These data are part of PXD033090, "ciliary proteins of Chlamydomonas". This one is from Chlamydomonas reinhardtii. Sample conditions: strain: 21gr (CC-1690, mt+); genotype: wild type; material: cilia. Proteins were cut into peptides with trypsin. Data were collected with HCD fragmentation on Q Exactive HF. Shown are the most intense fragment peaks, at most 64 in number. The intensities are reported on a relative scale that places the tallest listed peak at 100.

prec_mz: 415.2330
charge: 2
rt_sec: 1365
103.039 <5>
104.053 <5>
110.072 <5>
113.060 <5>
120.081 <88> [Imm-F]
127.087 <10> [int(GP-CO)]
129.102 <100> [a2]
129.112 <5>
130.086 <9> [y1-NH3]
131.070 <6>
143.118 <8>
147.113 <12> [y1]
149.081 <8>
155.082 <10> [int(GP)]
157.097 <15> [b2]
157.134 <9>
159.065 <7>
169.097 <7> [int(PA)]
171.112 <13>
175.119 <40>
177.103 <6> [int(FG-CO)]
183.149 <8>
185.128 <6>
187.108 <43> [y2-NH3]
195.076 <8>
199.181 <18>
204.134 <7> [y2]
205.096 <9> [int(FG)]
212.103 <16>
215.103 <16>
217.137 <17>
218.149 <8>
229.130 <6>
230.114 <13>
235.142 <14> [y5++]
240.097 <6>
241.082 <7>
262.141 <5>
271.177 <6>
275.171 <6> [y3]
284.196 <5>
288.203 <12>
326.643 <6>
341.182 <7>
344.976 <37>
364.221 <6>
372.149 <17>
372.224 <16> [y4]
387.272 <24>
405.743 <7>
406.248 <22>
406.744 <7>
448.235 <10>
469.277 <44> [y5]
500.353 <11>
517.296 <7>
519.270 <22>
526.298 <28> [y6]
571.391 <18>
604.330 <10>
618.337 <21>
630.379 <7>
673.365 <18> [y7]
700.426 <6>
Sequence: GVFGPPAGK, probability 99%
Molecular formula: C39H60N10O10 | Monoisotopic mass: 828.4494 Da | Matched intensity: 46% | Cleavages seen: 7 of 8 | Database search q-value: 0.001 | From protein: Uncharacterized protein (CHLRE_09g392282v5, A0A2K3DE97) | Species: Chlamydomonas reinhardtii | Residues whose order the peaks leave open: G1-V2